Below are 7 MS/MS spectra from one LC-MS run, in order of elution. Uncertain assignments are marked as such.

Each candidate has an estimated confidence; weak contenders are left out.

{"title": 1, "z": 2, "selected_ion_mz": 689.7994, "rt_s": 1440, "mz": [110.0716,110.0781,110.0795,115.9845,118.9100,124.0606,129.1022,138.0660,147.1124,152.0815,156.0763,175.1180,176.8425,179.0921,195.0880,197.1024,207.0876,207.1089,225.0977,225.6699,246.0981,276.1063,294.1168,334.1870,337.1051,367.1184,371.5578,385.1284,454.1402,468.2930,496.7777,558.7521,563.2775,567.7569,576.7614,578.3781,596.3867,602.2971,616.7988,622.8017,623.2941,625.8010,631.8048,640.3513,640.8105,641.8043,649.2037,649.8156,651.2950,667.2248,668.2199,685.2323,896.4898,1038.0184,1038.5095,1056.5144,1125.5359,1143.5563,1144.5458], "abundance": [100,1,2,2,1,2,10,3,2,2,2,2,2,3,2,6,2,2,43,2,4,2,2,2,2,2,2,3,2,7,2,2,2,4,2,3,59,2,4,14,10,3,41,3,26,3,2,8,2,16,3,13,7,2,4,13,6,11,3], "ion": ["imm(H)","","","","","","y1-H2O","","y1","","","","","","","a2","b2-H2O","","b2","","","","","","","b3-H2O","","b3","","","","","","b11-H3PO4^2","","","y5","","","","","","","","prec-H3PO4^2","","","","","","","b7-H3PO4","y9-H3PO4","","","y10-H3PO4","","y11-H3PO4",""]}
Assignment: HSC[+57.0215]SGSS[+79.9663]PPRVK (80%); else HSC[+57.0215]SGS[+79.9663]SPPRVK (5%); else HSC[+57.0215]S[+79.9663]GSSPPRVK (5%)
The doubt is over which residue is modified.

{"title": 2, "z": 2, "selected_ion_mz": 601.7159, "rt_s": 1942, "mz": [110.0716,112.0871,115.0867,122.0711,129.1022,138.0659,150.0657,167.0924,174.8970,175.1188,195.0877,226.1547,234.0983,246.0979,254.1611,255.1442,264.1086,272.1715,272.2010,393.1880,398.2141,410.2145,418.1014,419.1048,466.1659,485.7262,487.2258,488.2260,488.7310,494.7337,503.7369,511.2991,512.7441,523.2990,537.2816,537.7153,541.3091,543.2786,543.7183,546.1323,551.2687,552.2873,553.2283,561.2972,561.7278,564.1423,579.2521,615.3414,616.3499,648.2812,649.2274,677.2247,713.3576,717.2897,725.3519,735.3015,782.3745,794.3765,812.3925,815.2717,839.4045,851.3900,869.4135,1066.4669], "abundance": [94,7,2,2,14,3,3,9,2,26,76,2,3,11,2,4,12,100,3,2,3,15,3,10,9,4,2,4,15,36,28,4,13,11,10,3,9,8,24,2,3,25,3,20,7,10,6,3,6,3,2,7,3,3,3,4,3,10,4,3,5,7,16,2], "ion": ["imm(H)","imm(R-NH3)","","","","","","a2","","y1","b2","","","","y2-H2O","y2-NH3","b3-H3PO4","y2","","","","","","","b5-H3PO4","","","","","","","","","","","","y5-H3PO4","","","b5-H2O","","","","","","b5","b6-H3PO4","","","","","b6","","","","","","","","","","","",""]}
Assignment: HGS[+79.9663]SDISS[+79.9663]PR (80%); else HGSS[+79.9663]DISS[+79.9663]PR (10%); else HGS[+79.9663]SDIS[+79.9663]SPR (5%)
The doubt is over which residue is modified.

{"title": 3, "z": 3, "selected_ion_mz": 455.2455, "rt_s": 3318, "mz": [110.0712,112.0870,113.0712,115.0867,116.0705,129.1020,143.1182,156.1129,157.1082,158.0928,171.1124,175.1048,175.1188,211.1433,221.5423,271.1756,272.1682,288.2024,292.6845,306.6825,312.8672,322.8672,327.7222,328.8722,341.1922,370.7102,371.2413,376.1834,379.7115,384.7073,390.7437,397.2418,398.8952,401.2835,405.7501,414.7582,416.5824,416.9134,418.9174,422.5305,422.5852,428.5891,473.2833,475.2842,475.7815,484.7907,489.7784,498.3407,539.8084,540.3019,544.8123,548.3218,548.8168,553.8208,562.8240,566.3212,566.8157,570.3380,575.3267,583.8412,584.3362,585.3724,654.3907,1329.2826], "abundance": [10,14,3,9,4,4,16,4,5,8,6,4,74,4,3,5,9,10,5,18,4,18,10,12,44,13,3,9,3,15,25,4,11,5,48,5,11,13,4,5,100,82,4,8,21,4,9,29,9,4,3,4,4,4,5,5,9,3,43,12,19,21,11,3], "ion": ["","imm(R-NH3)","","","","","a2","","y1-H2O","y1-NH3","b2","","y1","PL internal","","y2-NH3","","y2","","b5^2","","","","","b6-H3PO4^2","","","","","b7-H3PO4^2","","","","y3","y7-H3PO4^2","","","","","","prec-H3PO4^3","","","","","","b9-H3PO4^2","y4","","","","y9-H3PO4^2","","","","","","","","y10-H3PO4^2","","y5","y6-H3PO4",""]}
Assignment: VAERRS[+79.9663]SPLLR (98%)
Formula: C54H99N20O19P | Precursor mass error: +1.0 ppm | Matched intensity: 51% | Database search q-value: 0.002

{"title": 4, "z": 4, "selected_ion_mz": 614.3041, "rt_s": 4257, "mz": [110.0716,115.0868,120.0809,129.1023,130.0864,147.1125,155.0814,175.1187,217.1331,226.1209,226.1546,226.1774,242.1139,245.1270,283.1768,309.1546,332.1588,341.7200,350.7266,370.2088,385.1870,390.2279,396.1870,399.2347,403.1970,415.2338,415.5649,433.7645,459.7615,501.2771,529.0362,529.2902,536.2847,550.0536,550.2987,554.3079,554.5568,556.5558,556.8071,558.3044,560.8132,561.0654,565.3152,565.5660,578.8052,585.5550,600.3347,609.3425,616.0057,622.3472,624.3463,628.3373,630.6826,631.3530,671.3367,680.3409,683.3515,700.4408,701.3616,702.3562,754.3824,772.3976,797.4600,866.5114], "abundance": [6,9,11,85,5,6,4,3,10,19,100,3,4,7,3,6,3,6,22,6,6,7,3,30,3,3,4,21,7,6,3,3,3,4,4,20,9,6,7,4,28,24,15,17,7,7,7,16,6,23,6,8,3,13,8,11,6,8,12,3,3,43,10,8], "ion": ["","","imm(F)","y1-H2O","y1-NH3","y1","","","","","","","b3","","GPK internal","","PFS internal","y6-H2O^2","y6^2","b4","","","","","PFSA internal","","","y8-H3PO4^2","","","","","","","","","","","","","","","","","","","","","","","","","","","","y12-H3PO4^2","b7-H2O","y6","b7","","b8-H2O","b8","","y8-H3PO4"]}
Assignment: SGPKPFSAPKPQTS[+79.9663]PS[+79.9663]PKRATK (80%); else SGPKPFSAPKPQT[+79.9663]SPS[+79.9663]PKRATK (5%)
The doubt is over which residue is modified.

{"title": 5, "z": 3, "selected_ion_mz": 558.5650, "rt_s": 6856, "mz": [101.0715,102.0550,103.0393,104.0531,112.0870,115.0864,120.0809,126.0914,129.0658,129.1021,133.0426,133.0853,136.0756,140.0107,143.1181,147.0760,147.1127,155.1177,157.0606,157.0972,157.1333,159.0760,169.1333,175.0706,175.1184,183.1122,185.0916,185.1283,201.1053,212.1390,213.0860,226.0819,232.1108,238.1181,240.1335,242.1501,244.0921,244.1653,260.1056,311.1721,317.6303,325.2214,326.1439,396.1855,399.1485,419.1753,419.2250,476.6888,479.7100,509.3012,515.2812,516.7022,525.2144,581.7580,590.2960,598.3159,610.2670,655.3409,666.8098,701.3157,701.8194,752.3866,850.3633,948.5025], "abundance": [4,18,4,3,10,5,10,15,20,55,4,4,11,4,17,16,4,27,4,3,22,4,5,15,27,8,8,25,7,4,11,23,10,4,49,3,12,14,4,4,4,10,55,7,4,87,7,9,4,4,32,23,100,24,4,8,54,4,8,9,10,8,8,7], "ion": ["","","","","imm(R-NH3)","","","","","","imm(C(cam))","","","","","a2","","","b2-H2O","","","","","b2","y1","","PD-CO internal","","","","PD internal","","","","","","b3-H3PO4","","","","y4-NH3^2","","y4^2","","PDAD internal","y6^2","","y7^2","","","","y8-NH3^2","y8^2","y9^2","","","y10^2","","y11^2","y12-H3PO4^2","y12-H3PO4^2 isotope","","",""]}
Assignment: SSS[+79.9663]LGIPDADC[+57.0215]C[+57.0215]RR (90%)
Formula: C61H105N22O27PS2 | Precursor mass error: +2.0 ppm | Matched intensity: 50% | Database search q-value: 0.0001

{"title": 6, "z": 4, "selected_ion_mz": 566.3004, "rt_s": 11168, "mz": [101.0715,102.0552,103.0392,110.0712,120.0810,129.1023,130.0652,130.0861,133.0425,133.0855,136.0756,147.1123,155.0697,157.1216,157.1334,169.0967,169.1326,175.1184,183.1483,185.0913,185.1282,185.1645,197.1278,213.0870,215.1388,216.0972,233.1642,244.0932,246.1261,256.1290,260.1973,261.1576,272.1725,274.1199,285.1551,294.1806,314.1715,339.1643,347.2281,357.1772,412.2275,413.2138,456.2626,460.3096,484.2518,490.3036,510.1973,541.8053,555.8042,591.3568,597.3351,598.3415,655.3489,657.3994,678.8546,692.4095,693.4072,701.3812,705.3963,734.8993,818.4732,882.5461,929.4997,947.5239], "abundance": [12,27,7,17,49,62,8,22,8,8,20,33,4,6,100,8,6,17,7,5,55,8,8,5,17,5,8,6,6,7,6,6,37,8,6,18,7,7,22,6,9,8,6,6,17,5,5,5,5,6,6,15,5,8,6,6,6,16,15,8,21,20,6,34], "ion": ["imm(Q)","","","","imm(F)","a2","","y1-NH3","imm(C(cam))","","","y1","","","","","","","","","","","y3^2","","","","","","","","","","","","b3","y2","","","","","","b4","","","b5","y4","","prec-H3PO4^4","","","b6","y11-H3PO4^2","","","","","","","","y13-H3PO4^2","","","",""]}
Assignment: VGQQAIVLC[+57.0215]IS[+79.9663]PSKPNPVFK (85%); else VGQQAIVLC[+57.0215]ISPS[+79.9663]KPNPVFK (15%)
The doubt is over which residue is modified.
Formula: C99H165N26O30PS | Precursor mass error: +3.6 ppm | Matched intensity: 31% | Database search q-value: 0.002
Another precursor seems to contribute: ALELNMLSLK (2+), giving b2 185.1282, y2 260.1973, b3 314.1715, y3 347.2281, y4 460.3096, y5 591.3568, y6 705.3963, y7 818.4732, y8 947.5239

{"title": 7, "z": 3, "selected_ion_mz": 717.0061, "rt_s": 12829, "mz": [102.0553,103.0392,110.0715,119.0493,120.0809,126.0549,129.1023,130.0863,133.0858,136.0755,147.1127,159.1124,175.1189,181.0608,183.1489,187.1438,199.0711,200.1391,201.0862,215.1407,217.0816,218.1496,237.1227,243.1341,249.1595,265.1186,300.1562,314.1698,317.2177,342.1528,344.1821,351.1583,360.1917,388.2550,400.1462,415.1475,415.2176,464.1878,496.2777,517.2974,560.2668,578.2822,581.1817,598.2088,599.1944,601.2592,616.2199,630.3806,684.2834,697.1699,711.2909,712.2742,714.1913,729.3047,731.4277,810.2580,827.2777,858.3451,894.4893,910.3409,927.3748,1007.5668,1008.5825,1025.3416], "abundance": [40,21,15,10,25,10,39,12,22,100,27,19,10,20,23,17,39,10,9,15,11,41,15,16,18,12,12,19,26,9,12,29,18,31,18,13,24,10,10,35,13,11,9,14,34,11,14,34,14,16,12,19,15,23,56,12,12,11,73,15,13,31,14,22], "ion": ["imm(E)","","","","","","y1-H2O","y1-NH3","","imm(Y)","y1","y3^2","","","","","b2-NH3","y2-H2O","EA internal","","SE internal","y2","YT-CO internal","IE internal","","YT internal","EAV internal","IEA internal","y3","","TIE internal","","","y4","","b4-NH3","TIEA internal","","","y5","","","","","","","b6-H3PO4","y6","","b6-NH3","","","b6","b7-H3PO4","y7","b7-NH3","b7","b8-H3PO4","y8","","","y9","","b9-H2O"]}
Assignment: QSSES[+79.9663]DIESVIYTIEAVAK (70%); else QSS[+79.9663]ESDIESVIYTIEAVAK (20%); else QS[+79.9663]SESDIESVIYTIEAVAK (5%)
The doubt is over which residue is modified.

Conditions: The specimen is from Homo sapiens. Phosphoproteomics of human multiple myeloma cell lines to study RAS-related signaling. Here two lines, MM.1S and AMO-1, are profiled in three biological replicates each, label-free. The sample: health: multiple myeloma; strain: AMO-1; extract: phosphopeptide enrichment (Fe3+-IMAC). Peptides were generated by digestion with trypsin. Instrument: Q Exactive Plus, HCD.